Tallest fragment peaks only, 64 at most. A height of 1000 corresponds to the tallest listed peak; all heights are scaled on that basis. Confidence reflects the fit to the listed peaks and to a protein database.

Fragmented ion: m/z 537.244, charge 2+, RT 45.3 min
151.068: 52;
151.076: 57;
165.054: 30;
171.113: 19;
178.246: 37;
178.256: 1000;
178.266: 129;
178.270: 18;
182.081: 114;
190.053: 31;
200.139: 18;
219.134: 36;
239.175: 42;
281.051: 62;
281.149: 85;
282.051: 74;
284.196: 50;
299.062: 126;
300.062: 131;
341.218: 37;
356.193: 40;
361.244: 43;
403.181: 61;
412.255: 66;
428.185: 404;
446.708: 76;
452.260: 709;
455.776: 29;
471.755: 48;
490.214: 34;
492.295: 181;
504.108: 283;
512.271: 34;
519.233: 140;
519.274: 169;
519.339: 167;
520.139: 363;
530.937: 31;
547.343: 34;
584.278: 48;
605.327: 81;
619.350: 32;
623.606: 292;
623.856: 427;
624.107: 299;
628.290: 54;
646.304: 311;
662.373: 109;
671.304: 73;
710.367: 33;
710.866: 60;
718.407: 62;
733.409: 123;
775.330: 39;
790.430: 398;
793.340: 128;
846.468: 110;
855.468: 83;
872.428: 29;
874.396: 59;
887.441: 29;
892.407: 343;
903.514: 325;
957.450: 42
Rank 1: ISDSSGVM[Oxidation]VY
P(correct): 0.99
Mods: oxidation on M8; Theoretical neutral mass: 1072.4747 Da; Cleavages seen: 5 of 9; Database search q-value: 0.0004; Source protein: Dystrobrevin alpha (DTNA, Q9Y4J8); Protein positions: 155-164; Taxon: Homo sapiens
Peak identities: y3 at 428.19 | b9 at 892.41 | b7 at 646.30 | b8 at 793.34 | y1 at 182.08 | y2 at 281.15 | y6 at 671.30 | b4 at 403.18 | b9-H2O at 874.40 | b7-H2O at 628.29 | y5 at 584.28 | b8-H2O at 775.33 | b5 at 490.21
Looks chimeric with: AVIGADSVTLK, charge 2, m/z 537.31; its peaks: b2 at 171.11 | b3 at 284.20 | b4 at 341.22 | y3 at 361.24 | b5 at 412.26 | y5 at 547.34 | y6 at 662.37 | y7 at 733.41 | y8 at 790.43 | y9 at 903.51

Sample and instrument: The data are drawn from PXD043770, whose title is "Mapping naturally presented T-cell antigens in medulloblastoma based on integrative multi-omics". The sample originates from Homo sapiens. The workflow contained no protease digestion step. Spectra were recorded on Orbitrap Fusion Lumos using CID fragmentation.